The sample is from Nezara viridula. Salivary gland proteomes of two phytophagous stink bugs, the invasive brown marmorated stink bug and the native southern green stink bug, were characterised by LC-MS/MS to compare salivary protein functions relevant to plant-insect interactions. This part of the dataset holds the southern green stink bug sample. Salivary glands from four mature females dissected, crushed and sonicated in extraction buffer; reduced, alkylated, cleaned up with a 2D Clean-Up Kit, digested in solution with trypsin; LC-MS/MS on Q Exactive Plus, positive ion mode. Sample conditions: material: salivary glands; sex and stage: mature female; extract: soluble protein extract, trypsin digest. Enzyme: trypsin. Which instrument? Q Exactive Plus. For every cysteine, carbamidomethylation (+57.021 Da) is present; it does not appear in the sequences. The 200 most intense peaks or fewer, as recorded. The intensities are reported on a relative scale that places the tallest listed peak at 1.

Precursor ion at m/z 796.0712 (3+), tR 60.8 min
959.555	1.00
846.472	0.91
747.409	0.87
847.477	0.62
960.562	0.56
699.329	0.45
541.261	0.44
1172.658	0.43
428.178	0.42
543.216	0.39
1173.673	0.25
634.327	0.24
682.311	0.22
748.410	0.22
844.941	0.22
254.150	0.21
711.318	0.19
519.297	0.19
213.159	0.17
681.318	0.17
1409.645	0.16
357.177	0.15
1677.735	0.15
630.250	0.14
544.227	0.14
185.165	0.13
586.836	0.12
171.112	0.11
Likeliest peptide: GTPSENIPGSWDSVLVIDQLMK 90%
Modified residues: none
Formula: C105H168N26O35S
Calculated monoisotopic mass: 2385.1886 Da
Mass error: +1.3 ppm
Explained intensity: 80%
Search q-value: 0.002
From protein: Ig-like domain-containing protein (NEZAVI_LOCUS15784, A0A9P0HTV8)
Organism: Nezara viridula
Neutral mass: 2385.192 Da
Ions assigned:
- internal-VL-CO, 185.165
- internal-VL, 213.159
- internal-ENI, 357.177
- internal-PSEN, 428.178
- y4, 519.297
- internal-PSENI, 541.261
- internal-PGSWD, 543.216
- internal-PGSWDS, 630.250
- y5, 634.327
- b7-H2O, 681.318
- b7-NH3, 682.311
- b7, 699.329
- y6, 747.409
- y6 isotope, 748.410
- y7, 846.472
- y7 isotope, 847.477
- y8, 959.555
- y8 isotope, 960.562
- b14-H2O, 1409.645